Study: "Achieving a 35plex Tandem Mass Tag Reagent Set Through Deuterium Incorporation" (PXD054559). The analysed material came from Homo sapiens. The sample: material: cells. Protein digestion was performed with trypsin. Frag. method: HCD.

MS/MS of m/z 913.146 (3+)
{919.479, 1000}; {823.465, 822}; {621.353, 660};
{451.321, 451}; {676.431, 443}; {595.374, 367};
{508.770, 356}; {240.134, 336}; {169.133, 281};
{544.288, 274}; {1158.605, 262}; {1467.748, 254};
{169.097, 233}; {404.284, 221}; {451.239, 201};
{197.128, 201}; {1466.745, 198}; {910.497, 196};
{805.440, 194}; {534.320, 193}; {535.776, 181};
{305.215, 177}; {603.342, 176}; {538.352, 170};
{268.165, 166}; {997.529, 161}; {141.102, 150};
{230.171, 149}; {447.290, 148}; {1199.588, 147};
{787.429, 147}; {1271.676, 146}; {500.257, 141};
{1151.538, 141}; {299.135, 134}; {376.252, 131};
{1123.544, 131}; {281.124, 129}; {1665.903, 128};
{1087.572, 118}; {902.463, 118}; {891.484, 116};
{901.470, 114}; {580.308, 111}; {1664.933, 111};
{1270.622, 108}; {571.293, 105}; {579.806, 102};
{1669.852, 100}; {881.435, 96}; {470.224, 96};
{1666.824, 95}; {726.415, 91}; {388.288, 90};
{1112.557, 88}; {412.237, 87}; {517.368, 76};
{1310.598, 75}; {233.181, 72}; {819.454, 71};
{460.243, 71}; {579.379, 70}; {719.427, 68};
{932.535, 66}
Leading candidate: (tmtpro)-AASSPSNPAALPVASDSSPMGSK(tmtpro) (firm, 99%)
Mods: a TMTpro tag on the N-terminus and a TMTpro tag on K23
Formula: C104[13C]14H195N27[15N]4O40S
From protein: Retinoic acid-induced protein 1 (RAI1, Q7Z5J4)
Protein's organism: Homo sapiens
Identified fragments: int(PA-CO) at 141.102, int(PA) at 169.097, int(PV-CO) at 169.133, int(PV) at 197.128, int(PAA) at 240.134, int(PVA) at 268.165, int(PSN-H2O) at 281.124, int(PSN) at 299.135, tag ion at 305.215, b1 at 376.252, y5^2 at 412.237, b2 at 447.290, y1 at 451.321, int(PVASD) at 470.224, b3 at 534.320, y2 at 538.352, y3 at 595.374, b4-H2O at 603.342, b4 at 621.353, y4 at 726.415, b6-H2O at 787.429, b6 at 805.440, y5 at 823.465, a7 at 891.484, b7-H2O at 901.470, y6 at 910.497, b7 at 919.479, y7 at 997.529, b9 at 1087.572, y8 at 1112.557, b10 at 1158.605, y9 at 1199.588, y10 at 1270.622, y12 at 1466.745, y12 13C at 1467.748